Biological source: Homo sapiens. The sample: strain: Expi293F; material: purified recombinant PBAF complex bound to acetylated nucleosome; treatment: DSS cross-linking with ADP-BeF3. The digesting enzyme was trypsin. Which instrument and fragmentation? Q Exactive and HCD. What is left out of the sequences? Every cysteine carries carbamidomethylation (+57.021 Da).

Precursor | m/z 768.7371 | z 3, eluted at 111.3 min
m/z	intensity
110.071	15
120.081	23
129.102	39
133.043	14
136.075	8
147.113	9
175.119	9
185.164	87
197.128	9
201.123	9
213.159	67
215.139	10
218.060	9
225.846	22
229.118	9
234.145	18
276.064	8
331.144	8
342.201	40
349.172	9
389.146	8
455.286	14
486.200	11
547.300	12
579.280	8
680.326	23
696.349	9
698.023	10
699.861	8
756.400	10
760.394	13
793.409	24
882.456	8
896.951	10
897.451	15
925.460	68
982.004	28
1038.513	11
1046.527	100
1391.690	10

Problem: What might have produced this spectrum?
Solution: LVELGCIKPLCDLLTVMDSK, probability 99%

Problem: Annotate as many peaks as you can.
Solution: 129.102 [y1-H2O] | 133.043 [C(cam) immonium] | 147.113 [y1] | 185.164 [a2] | 197.128 [LT-H2O internal] | 201.123 [TV internal] | 213.159 [b2] | 215.139 [LT internal] | 218.060 [GC internal] | 229.118 [VE internal] | 234.145 [y2] | 276.064 [CD internal] | 331.144 [LGC internal] | 342.201 [b3] | 349.172 [y3] | 389.146 [LCD internal] | 455.286 [b4] | 486.200 [PLCD internal] | 579.280 [y5] | 680.326 [y6] | 696.349 [y12^2+] | 698.023 [y18^3+] | 699.861 [b12^2+] | 756.400 [b13^2+] | 760.394 [y13^2+] | 793.409 [y7] | 896.951 [y15^2+] | 897.451 [y15^2+ iso1] | 925.460 [y16^2+] | 982.004 [y17^2+] | 1046.527 [y18^2+] | 1391.690 [y12]